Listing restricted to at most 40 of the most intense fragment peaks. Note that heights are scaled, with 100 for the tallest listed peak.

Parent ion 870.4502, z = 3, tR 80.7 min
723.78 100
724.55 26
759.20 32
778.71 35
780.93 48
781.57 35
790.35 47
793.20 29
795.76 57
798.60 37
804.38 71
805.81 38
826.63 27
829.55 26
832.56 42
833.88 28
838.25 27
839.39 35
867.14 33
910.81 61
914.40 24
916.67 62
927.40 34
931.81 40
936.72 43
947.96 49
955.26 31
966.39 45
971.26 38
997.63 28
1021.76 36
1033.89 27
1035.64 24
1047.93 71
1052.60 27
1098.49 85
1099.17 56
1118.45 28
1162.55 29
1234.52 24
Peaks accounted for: y8 at 804.38, y14²⁺ at 723.78, y15²⁺ at 780.93, y16²⁺ at 838.25, y18²⁺ at 916.67, y19²⁺ at 966.39, y20²⁺ at 1047.93, y21²⁺ at 1098.49, y22²⁺ at 1162.55, y24²⁺ at 1234.52, b22²⁺ at 1118.45, y16-H2O²⁺ at 829.55
Candidate sequences:
1) AAGSKTYVGVDDLGRTDVPGIYAAGR [90%]
Chemical formula: C113H181N33O38
Calculated mass: 2608.3245 Da
Precursor mass error: +1.6 ppm
Backbone bonds with an ion: 11 of 25
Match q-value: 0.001
Neutral mass: 2608.329 Da
Stretches of unproven order: G3-S4, G9-V10, L13-V18, P19-Y22, A23-R26

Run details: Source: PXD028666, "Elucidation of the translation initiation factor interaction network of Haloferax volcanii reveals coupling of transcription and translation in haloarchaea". The sample was obtained from Haloferax volcanii. Recorded for this sample: material: cytoplasmic extract, nickel affinity eluate; extract: His6-tag co-affinity isolation, tryptic digest. Enzymatic digestion was performed using trypsin. Tandem mass spectra were obtained on LTQ Orbitrap Velos by means of CID fragmentation. Low-resolution MS/MS; allow 0.5 m/z on fragment masses.